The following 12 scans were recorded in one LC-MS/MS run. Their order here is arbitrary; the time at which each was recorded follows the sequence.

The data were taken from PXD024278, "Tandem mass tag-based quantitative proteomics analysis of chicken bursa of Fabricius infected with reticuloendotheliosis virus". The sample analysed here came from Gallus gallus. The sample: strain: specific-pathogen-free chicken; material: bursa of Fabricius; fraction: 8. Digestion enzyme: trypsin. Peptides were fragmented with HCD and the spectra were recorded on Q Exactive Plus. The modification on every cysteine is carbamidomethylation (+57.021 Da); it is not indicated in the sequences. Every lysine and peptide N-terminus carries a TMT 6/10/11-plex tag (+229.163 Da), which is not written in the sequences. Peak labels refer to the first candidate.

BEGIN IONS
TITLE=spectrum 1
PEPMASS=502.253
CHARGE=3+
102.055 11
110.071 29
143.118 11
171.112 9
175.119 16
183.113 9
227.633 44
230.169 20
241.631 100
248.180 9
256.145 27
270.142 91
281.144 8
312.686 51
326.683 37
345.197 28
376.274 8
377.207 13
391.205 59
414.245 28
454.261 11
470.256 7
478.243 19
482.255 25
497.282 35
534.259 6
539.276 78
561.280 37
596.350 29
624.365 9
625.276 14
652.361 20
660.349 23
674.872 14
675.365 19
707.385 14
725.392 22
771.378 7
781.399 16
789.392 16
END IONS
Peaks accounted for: 175.119 [y1] | 478.243 [y4] | 625.276 [y5] | 345.197 [b1] | 482.255 [b2] | 241.631 [b2^2] | 539.276 [b3] | 270.142 [b3^2] | 652.361 [b4] | 326.683 [b4^2] | 781.399 [b5] | 391.205 [b5^2] | 414.245 [y4-CH4SO] | 561.280 [y5-CH4SO] | 660.349 [y6-CH4SO] | 789.392 [y7-CH4SO] | 454.261 [a2] | 624.365 [a4] | 143.118 [internal GL-CO] | 171.112 [internal GL] | 102.055 [immonium E] | 110.071 [immonium H] | 230.169 [intact tag]
Rank 1: DHGLEVM[Oxidation]GM[Oxidation]VR (very strong)
Recorded at 11.9 min

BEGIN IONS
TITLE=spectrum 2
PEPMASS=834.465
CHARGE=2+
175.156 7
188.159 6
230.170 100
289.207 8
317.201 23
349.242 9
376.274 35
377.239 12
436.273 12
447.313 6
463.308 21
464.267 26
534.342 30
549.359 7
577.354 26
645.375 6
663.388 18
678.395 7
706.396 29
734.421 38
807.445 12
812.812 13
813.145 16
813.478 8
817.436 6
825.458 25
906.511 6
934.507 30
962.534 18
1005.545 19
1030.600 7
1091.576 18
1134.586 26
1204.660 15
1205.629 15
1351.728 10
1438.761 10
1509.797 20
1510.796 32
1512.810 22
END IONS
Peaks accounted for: 376.274 [y1] | 463.308 [y2] | 534.342 [y3] | 663.388 [y4] | 734.421 [y5] | 962.534 [y7] | 1091.576 [y8] | 1204.660 [y9] | 1351.728 [y10] | 317.201 [b1] | 464.267 [b2] | 577.354 [b3] | 706.396 [b4] | 934.507 [b6] | 1005.545 [b7] | 1134.586 [b8] | 1205.629 [b9] | 645.375 [y4-H2O] | 817.436 [b5-H2O] | 289.207 [a1] | 436.273 [a2] | 549.359 [a3] | 906.511 [a6] | 825.458 [prec-H2O^2] | 230.170 [intact tag]
Rank 1: SFLEEVAEASK (very strong)
Recorded at 29.1 min

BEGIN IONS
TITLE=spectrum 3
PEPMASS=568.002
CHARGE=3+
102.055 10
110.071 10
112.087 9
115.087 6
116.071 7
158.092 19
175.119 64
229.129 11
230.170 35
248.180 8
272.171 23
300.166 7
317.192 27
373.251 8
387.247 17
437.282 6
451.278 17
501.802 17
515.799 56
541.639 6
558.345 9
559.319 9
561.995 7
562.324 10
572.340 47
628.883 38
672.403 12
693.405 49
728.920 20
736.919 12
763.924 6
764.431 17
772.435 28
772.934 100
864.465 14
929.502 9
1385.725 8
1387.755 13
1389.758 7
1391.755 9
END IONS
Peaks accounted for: 175.119 [y1] | 317.192 [y3] | 559.319 [y5] | 672.403 [y6] | 929.502 [y8] | 387.247 [b3^2] | 451.278 [b4^2] | 515.799 [b5^2] | 572.340 [b6^2] | 628.883 [b7^2] | 693.405 [b8^2] | 728.920 [b9^2] | 158.092 [y1-NH3] | 229.129 [y2-NH3] | 300.166 [y3-NH3] | 561.995 [prec-H2O^3] | 562.324 [prec-NH3^3] | 102.055 [immonium E] | 112.087 [immonium R-NH3] | 230.170 [intact tag]
Rank 1: GKEQELLEAAR (very strong)
Recorded at 17.8 min

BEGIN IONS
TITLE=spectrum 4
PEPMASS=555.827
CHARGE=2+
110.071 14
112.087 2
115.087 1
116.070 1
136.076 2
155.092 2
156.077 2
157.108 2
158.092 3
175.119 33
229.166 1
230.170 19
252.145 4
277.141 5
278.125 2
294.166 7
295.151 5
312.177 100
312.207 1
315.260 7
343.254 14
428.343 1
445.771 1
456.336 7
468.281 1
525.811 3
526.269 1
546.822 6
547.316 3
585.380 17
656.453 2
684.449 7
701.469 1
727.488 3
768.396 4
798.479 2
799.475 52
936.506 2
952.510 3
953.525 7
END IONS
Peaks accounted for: 175.119 [y1] | 312.177 [y2] | 526.269 [y4] | 768.396 [y6] | 343.254 [b1] | 456.336 [b2] | 585.380 [b3] | 684.449 [b4] | 799.475 [b5] | 157.108 [y1-H2O] | 158.092 [y1-NH3] | 294.166 [y2-H2O] | 295.151 [y2-NH3] | 315.260 [a1] | 428.343 [a2] | 656.453 [a4] | 546.822 [prec-H2O^2] | 547.316 [prec-NH3^2] | 110.071 [immonium H] | 112.087 [immonium R-NH3] | 230.170 [intact tag]
Rank 1: LLEVDHR (very strong)
Recorded at 16.0 min

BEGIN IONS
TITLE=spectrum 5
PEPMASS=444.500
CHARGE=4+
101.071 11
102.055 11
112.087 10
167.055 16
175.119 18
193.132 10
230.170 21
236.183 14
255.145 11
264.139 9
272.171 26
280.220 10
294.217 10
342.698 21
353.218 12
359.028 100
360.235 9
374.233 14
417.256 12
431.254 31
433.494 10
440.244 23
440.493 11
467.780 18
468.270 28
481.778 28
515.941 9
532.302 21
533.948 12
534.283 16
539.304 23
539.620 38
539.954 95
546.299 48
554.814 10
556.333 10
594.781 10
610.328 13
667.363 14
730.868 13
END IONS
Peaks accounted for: 175.119 [y1] | 272.171 [y2] | 556.333 [y5] | 342.698 [y6^2] | 594.781 [y10^2] | 294.217 [b1^2] | 374.233 [b2^2] | 431.254 [b3^2] | 481.778 [b4^2] | 546.299 [b5^2] | 610.328 [b6^2] | 255.145 [y2-NH3] | 468.270 [y4-NH3] | 539.304 [y5-NH3] | 667.363 [y6-NH3] | 440.244 [prec-NH3^4] | 101.071 [immonium Q] | 102.055 [immonium E] | 112.087 [immonium R-NH3] | 230.170 [intact tag] | 440.493 [prec-NH3^4 M+1]
Rank 1: KCNTEQAGRPR (very strong)
Recorded at 6.9 min

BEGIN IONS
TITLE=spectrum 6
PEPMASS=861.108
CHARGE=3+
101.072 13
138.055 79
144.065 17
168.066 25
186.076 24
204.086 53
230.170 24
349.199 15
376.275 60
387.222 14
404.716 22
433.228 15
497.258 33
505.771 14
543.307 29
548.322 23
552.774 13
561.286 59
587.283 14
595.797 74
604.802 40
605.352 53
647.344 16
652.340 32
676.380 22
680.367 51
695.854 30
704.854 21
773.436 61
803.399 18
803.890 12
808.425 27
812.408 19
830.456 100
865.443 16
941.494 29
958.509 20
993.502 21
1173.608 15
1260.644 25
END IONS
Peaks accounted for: 376.275 [y1] | 548.322 [y3] | 605.352 [y4] | 676.380 [y5] | 773.436 [y6] | 387.222 [y6^2] | 830.456 [y7] | 958.509 [y8] | 1173.608 [y10] | 1260.644 [y11] | 543.307 [b3] | 680.367 [b4] | 808.425 [b5] | 404.716 [b5^2] | 865.443 [b6] | 433.228 [b6^2] | 993.502 [b7] | 497.258 [b7^2] | 561.286 [b8^2] | 604.802 [b9^2] | 704.854 [b11^2] | 812.408 [b13^2] | 941.494 [y8-NH3] | 552.774 [b8-NH3^2] | 595.797 [b9-H2O^2] | 652.340 [b10-H2O^2] | 695.854 [b11-H2O^2] | 803.399 [b13-H2O^2] | 803.890 [b13-NH3^2] | 101.072 [immonium Q] | 230.170 [intact tag]
Rank 1: GQQHQGQQSLSSQQGPAGGDK (very strong)
Recorded at 9.2 min

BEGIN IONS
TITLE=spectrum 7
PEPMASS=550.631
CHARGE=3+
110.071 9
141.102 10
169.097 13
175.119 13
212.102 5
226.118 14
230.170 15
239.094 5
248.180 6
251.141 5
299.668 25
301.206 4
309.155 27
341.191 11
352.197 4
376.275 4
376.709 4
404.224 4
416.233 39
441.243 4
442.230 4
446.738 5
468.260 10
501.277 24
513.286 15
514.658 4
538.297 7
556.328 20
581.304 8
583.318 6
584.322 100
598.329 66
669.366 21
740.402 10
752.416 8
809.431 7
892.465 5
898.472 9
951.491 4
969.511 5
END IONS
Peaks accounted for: 175.119 [y1] | 404.224 [y4] | 501.277 [y5] | 251.141 [y5^2] | 598.329 [y6] | 299.668 [y6^2] | 669.366 [y7] | 740.402 [y8] | 898.472 [y10] | 969.511 [y11] | 301.206 [b1] | 416.233 [b2] | 513.286 [b3] | 584.322 [b4] | 752.416 [b6] | 809.431 [b7] | 581.304 [y6-NH3] | 951.491 [y11-H2O] | 892.465 [b8-H2O] | 556.328 [a4] | 141.102 [internal PA-CO] | 169.097 [internal PA] | 226.118 [internal PAG] | 230.170 [intact tag]
Rank 1: ADPAPAGTAAPPTAGR (very strong)
Recorded at 13.0 min

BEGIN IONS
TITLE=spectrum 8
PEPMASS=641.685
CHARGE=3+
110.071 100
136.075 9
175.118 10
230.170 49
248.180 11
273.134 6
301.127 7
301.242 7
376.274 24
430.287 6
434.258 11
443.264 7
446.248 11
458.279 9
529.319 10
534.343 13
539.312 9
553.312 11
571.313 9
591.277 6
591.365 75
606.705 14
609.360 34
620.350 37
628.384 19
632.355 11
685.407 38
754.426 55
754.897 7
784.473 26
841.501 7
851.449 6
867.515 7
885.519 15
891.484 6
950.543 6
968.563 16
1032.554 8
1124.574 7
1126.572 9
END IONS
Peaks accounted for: 376.274 [y1] | 534.343 [y3] | 591.365 [y4] | 754.426 [y5] | 891.484 [y6] | 446.248 [y6^2] | 458.279 [b2] | 529.319 [b3] | 628.384 [b4] | 685.407 [b5] | 784.473 [b6] | 885.519 [b7] | 1032.554 [b8] | 867.515 [b7-H2O] | 968.563 [b8-CH4SO] | 301.242 [a1] | 430.287 [a2] | 620.350 [prec-CH4SO^3] | 273.134 [internal HY-CO] | 301.127 [internal HY] | 110.071 [immonium H] | 136.075 [immonium Y] | 230.170 [intact tag]
Rank 1: VEAVGVTM[Oxidation]HYGGTK (very strong)
Recorded at 16.8 min

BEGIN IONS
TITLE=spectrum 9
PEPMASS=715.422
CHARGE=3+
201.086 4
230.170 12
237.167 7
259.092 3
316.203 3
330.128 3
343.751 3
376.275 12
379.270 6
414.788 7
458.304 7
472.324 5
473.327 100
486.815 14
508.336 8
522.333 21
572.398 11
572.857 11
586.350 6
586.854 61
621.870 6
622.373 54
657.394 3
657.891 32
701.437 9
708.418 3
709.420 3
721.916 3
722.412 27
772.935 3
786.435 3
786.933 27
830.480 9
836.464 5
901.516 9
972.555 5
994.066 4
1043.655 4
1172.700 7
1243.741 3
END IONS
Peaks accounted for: 376.275 [y1] | 473.327 [y2] | 237.167 [y2^2] | 572.398 [y3] | 701.437 [y4] | 830.480 [y5] | 901.516 [y6] | 972.555 [y7] | 343.751 [b2^2] | 379.270 [b3^2] | 414.788 [b4^2] | 458.304 [b5^2] | 486.815 [b6^2] | 1043.655 [b7] | 522.333 [b7^2] | 1172.700 [b8] | 586.854 [b8^2] | 1243.741 [b9] | 622.373 [b9^2] | 657.891 [b10^2] | 722.412 [b11^2] | 786.933 [b12^2] | 836.464 [b13^2] | 709.420 [prec-H2O^3] | 201.086 [internal AE] | 259.092 [internal EE] | 330.128 [internal AEE] | 230.170 [intact tag]
Rank 1: KVAASGAEAAEEVPK (very strong)
Recorded at 16.7 min

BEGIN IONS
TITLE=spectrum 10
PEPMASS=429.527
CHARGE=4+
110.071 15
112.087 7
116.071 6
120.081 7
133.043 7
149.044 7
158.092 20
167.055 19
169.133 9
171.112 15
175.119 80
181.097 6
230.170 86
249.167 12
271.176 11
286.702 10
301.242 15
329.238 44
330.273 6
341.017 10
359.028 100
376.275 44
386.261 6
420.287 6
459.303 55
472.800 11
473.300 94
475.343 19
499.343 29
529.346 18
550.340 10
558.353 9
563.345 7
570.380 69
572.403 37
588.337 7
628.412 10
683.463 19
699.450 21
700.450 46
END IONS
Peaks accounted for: 376.275 [y1] | 475.343 [y2] | 286.702 [y3^2] | 329.238 [b1] | 588.337 [b3] | 473.300 [b4^2] | 563.345 [b6-H2O^2] | 301.242 [a1] | 133.043 [immonium C(cam)] | 230.170 [intact tag]
Rank 1: VVCKPTPVK (very strong)
Recorded at 17.6 min

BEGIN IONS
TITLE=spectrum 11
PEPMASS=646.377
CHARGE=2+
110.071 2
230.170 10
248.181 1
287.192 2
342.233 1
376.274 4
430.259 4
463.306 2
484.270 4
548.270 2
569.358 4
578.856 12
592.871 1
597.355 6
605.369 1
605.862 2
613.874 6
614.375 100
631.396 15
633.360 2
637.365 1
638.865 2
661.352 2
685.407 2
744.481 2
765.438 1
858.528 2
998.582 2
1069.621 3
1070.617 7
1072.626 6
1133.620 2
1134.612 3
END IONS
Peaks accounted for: 376.274 [y1] | 463.306 [y2] | 631.396 [y4] | 744.481 [y5] | 858.528 [y6] | 287.192 [b1] | 548.270 [b3] | 661.352 [b4] | 614.375 [y4-NH3] | 484.270 [b3-CH4SO] | 597.355 [b4-CH4SO] | 633.360 [a4] | 637.365 [prec-H2O^2] | 230.170 [intact tag]
Rank 1: GM[Oxidation]NLPASK (very strong)
Recorded at 13.7 min

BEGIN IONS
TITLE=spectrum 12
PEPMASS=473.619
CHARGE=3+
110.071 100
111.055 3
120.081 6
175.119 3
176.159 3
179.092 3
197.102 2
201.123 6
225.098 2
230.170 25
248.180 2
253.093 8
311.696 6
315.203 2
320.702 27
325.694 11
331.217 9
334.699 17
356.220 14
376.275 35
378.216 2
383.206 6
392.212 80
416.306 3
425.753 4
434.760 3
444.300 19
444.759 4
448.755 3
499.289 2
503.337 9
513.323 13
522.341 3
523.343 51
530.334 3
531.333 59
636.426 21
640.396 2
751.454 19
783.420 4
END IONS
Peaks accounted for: 376.275 [y1] | 523.343 [y2] | 636.426 [y3] | 751.454 [y4] | 444.759 [y5^2] | 331.217 [b1] | 444.300 [b2] | 531.333 [b3] | 334.699 [b4^2] | 783.420 [b5] | 392.212 [b5^2] | 448.755 [b6^2] | 513.323 [b3-H2O] | 325.694 [b4-H2O^2] | 383.206 [b5-H2O^2] | 416.306 [a2] | 503.337 [a3] | 197.102 [internal SH-CO] | 201.123 [internal LS] | 225.098 [internal SH] | 253.093 [internal HD] | 110.071 [immonium H] | 120.081 [immonium F] | 230.170 [intact tag]
Rank 1: TLSHDLFK (very strong)
Recorded at 20.9 min